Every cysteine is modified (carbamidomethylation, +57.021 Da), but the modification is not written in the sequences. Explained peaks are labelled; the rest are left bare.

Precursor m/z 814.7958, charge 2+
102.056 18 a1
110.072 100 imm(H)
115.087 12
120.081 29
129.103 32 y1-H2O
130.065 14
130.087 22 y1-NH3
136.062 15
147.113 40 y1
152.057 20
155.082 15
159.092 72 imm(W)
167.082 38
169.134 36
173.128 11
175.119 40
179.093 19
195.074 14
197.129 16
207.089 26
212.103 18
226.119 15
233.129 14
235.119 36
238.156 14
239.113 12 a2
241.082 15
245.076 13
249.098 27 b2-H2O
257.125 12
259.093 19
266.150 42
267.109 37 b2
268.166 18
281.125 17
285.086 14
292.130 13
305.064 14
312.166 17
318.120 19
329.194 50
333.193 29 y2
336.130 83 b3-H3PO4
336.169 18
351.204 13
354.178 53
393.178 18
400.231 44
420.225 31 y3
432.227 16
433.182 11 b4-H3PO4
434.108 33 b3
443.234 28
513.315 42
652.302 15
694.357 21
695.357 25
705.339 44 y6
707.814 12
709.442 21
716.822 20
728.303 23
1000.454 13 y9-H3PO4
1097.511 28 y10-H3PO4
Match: [Acetyl]-SHS[Phospho]PPES[Phospho]PGMSWK 98%
Modified residues: acetylation on the N-terminus, phosphorylation on S3 and phosphorylation on S7; Monoisotopic mass: 1627.5779 Da; Cleavages seen: 6 of 12; From protein: cyclin-dependent kinase (div-4, Q7RZ48); Organism: Neurospora crassa

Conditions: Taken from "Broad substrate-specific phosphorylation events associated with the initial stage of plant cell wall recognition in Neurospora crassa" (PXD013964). The sample was sourced from Neurospora crassa. The sample was digested using trypsin. The mass spectrometer was Q Exactive.